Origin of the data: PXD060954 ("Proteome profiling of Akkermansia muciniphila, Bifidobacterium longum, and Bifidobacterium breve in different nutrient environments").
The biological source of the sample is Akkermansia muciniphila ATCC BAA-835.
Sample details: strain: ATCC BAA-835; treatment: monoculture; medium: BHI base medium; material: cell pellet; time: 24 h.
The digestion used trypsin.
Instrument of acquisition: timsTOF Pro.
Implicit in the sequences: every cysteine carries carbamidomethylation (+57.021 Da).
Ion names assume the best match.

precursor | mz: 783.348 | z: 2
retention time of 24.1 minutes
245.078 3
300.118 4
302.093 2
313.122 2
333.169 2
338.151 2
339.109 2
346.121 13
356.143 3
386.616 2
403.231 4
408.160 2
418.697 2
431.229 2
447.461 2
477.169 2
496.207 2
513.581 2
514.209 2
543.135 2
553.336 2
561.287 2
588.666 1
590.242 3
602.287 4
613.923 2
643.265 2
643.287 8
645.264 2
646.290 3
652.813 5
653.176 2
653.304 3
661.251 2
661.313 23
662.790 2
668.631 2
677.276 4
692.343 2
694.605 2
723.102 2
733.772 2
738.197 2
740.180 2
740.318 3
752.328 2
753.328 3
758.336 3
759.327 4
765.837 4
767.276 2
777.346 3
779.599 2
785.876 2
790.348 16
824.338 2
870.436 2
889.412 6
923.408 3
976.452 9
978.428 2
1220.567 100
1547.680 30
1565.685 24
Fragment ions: 245.078 b(2), 338.151 int FW[Trp->Kynurenin], 346.121 b(3), 431.229 int PFSV, 590.242 b(5), 643.287 y(4), 661.313 y(10)^2+, 677.276 b(6), 758.336 b(7)-H2O, 790.348 y(5), 889.412 y(6), 923.408 b(8), 976.452 y(7), 1220.567 y(9), 1565.685 precursor
Top candidate: DETPFSVFW[Trp->Kynurenin]YDR (prob. 85%)
Formula: C73H96N16O23; Theoretical neutral mass: 1564.6834 Da; Share of listed intensity explained: 61%; Backbone bonds with an ion: 6 of 11; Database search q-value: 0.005; Source protein: Uncharacterized protein (Amuc_1102, B2UR43); Location: 195-206; Precursor neutral mass: 1564.681 Da; Order not fixed by the main ion series: D1-E2, P4-F5, W9-R12